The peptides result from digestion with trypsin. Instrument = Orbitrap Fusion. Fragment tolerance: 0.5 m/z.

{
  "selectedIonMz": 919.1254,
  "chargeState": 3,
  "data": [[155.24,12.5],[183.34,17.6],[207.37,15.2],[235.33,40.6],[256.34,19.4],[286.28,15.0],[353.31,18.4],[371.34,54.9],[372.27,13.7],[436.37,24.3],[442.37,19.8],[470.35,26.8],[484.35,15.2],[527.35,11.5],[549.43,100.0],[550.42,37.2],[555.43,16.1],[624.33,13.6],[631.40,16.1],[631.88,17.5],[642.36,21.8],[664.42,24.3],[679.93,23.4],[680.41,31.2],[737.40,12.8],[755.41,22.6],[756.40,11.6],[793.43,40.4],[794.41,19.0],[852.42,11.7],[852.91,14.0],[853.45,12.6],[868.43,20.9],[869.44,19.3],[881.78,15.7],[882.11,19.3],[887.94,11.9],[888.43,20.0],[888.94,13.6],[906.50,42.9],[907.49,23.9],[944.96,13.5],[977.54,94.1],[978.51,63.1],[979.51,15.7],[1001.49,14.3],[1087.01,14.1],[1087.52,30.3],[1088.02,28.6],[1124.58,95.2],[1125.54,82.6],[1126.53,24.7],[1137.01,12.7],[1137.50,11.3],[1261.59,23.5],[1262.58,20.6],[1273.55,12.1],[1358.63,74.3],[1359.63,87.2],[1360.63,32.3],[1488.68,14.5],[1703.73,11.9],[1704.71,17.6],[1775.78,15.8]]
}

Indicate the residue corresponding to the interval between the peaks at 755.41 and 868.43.
Gap 113.02: leucine or isoleucine (L/I), residue mass 113.08.

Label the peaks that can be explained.
y4: 436.37
y5 +I: 549.43
y6 +D: 664.42
y7 +E: 793.43
y8 +I: 906.50
y9 +A: 977.54
y10 +F: 1124.58
y11 +H: 1261.59
y11(2+): 631.40
y12 +P: 1358.63
y12(2+): 679.93
y15 +SEE: 1703.73
y15(2+): 852.42
y16(2+) +A: 887.94
y17(2+) +L: 944.96
y18(2+) +L: 1001.49
y20(2+) +GD: 1087.52
y21(2+) +V: 1137.01
y24(2+) +GTD: 1273.55
y25(3+) +P: 881.78
b5: 484.35
b8 +VGD: 755.41
b9 +L: 868.43
b8-H2O: 737.40
y5 M+1: 550.42
b8 M+1: 756.40
y7 M+1: 794.41
y8 M+1: 907.49
y9 M+1: 978.51
y10 M+1: 1125.54

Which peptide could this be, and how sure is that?
LPGTDVGDLLASEEPHFAIEDIGFGR, probability 0.99